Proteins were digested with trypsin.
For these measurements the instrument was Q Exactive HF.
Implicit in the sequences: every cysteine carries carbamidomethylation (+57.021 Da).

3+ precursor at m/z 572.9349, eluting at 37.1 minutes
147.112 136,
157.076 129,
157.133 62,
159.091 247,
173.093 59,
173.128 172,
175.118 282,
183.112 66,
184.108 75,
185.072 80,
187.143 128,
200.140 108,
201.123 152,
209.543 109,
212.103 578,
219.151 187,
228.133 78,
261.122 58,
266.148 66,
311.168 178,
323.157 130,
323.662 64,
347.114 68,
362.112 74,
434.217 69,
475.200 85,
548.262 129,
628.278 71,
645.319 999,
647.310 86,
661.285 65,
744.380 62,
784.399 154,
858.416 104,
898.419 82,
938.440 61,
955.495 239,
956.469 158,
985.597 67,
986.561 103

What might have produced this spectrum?
WCSNLTPNVPNVCR
Match confidence: confident

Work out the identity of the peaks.
645.319 -> y5, 212.103 -> int. PN, 175.118 -> y1, 159.091 -> W immonium, 955.495 -> y8, 311.168 -> int. PNV, 323.157 -> y5++, 548.262 -> y4, 200.140 -> int. NL-CO, 858.416 -> y7, 228.133 -> int. NL, 184.108 -> int. PN-CO, 362.112 -> int. CSN, 628.278 -> y5-NH3, 434.217 -> y3, 347.114 -> b2, 661.285 -> b5, 744.380 -> y6, 938.440 -> y8-NH3

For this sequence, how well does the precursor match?
The calculated m/z comes out at 572.9363, for an error of -2.5 ppm.

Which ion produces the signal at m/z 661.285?
The peak at m/z 661.285 is the ion b5, which here means the first 5 residues (WCSNL), charge 1+.

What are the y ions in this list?
y1, y3, y4, y5, y6, y7 and y8.